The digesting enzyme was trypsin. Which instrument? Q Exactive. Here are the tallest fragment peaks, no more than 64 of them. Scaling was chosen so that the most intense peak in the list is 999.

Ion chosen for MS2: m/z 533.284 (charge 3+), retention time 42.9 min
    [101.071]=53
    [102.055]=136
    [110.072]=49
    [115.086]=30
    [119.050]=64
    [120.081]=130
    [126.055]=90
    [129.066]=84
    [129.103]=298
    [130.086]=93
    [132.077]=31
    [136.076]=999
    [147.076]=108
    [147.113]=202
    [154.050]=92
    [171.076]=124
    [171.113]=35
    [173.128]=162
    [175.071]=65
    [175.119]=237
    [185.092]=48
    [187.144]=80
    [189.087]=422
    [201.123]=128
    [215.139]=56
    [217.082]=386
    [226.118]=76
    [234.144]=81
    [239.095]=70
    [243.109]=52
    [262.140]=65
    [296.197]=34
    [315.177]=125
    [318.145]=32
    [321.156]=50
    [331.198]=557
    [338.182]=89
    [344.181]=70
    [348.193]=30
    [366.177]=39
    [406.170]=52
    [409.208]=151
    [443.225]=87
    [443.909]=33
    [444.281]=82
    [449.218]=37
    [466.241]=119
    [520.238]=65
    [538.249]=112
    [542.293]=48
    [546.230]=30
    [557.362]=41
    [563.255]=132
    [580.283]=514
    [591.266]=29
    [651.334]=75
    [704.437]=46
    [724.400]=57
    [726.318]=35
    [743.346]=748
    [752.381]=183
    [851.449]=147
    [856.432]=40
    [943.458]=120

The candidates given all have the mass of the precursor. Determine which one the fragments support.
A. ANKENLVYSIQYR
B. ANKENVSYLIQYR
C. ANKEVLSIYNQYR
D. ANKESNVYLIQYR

Best fit: C
The counts of b and y ions that match are 4 for A, 4 for B, 9 for C and 4 for D.

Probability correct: 99%
Annotated peaks: 175.119 y1, 338.182 y2, 466.241 y3, 580.283 y4, 743.346 y5, 856.432 y6, 943.458 y7, 443.225 b4, 542.293 b5, 321.156 y2-NH3, 449.218 y3-NH3, 563.255 y4-NH3, 726.318 y5-NH3, 724.400 b7-H2O, 406.170 internal-YNQ, 101.071 imm. Q, 102.055 imm. E, 136.076 imm. Y
Further peaks fit a co-eluting peptide: SEVTIEFDK, 2+, precursor 534.27. Ions: 147.113 y1, 217.082 b2, 262.140 y2, 409.208 y3, 538.249 y4, 651.334 y5, 752.381 y6, 851.449 y7